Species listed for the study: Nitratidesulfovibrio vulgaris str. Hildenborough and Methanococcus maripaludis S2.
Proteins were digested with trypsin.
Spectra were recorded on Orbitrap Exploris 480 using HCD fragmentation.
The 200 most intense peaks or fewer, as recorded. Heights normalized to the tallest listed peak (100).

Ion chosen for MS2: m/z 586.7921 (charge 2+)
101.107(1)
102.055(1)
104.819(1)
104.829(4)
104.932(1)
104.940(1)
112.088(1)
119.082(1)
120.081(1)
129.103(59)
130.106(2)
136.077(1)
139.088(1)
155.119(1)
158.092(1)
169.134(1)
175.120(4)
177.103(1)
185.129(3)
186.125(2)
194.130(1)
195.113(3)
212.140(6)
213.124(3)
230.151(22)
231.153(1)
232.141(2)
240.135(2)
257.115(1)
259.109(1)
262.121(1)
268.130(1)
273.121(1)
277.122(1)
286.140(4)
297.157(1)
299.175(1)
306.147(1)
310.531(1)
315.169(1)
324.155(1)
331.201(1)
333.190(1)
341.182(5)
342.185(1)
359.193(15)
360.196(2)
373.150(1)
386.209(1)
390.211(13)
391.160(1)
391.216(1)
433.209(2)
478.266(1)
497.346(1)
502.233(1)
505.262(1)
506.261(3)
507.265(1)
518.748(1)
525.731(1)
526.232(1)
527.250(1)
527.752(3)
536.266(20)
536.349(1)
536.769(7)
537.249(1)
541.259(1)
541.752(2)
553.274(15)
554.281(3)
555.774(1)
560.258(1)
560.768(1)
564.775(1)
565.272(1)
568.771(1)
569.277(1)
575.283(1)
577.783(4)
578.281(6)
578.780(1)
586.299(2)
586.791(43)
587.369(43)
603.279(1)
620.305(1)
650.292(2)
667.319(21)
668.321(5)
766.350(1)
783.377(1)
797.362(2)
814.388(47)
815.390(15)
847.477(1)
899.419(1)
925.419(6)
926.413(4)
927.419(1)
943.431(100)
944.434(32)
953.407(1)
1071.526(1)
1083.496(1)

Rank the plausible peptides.
- TKEFNYGTGR	99%

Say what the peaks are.
175.120 is y1; 232.141 is y2; 333.190 is y3; 390.211 is y4; 553.274 is y5; 667.319 is y6; 814.388 is y7; 943.431 is y8; 1071.526 is y9; 536.266 is y9^2+; 230.151 is b2; 359.193 is b3; 506.261 is b4; 620.305 is b5; 783.377 is b6; 158.092 is y1-NH3; 650.292 is y6-NH3; 797.362 is y7-NH3; 925.419 is y8-H2O; 527.752 is y9-NH3^2+; 212.140 is b2-H2O; 213.124 is b2-NH3; 341.182 is b3-H2O; 603.279 is b5-NH3; 766.350 is b6-NH3; 331.201 is a3; 478.266 is a4; 577.783 is precursor-H2O^2+; 578.281 is precursor-NH3^2+; 586.791 is precursor^2+; 259.109 is int EF-H2O; 262.121 is int FN; 277.122 is int EF; 373.150 is int EFN-H2O; 391.160 is int EFN; 101.107 is imm(K); 102.055 is imm(E); 112.088 is imm(R-NH3); 120.081 is imm(F); 136.077 is imm(Y); 231.153 is b2 M+1; 342.185 is b3-H2O M+1; 360.196 is b3 M+1; 391.216 is y4 M+1; 507.265 is b4 M+1; 536.769 is y9^2+ M+1; 554.281 is y5 M+1; 578.780 is precursor-NH3^2+ M+1; 668.321 is y6 M+1; 815.390 is y7 M+1; 944.434 is y8 M+1

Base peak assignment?
The peak at m/z 943.431 belongs to y8, i.e. the last 8 residues (EFNYGTGR), charge 1+.